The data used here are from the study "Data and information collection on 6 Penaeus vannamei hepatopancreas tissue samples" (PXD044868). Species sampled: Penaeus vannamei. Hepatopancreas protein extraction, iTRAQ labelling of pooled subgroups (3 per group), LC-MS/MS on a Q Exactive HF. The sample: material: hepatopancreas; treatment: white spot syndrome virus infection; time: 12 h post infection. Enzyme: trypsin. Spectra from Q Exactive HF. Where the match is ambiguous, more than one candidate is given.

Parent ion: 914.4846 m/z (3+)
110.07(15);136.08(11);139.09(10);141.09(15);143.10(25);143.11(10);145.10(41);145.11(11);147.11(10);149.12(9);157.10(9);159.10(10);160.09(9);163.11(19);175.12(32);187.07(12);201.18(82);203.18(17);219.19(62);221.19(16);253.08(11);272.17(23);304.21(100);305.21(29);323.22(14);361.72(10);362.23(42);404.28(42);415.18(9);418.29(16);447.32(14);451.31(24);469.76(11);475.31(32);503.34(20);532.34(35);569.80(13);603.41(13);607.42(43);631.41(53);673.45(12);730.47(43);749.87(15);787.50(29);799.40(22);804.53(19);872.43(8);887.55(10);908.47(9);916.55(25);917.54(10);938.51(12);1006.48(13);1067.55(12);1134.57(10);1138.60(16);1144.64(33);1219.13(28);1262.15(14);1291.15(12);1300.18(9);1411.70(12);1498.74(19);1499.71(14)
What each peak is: 175.12 -> y1 +R, 607.42 -> y2 +K[+304.2054], 304.21 -> y2 2+, 361.72 -> y3 2+ +D, 938.51 -> y5 +SE, 469.76 -> y5 2+, 1067.55 -> y6 +E, 1138.60 -> y7 +A, 569.80 -> y7 2+, 1411.70 -> y10 +GSE, 1498.74 -> y11 +S, 749.87 -> y11 2+, 799.40 -> y12 2+ +V, 1006.48 -> y16 2+, 362.23 -> b1 +[+304.2054]-G, 475.31 -> b2 +L, 532.34 -> b3 +G, 631.41 -> b4 +V, 730.47 -> b5 +V, 787.50 -> b6 +G, 916.55 -> b7 +E, 1144.64 -> b9 +LD, 447.32 -> a2, 603.41 -> a4, 908.47 -> prec-H2O 3+, 157.10 -> internal GV, 187.07 -> internal GE, 415.18 -> internal GELD, 305.21 -> intact tag
Candidate peptides: {"[+304.2054]-GLGVVGELDVSGSEAESEDK[+304.2054]R": "99%"}
Modified residues: an iTRAQ 8-plex tag on the N-terminus and an iTRAQ 8-plex tag on K20 | Molecular formula: C101[13C]14H193N31[15N]2O43 | Monoisotopic mass: 2740.4340 Da | Error: -0.8 ppm | Matched intensity: 52% | Cleavages seen: 16 of 20 | Measured neutral mass: 2740.432 Da | Specificity: one end was not made by the enzyme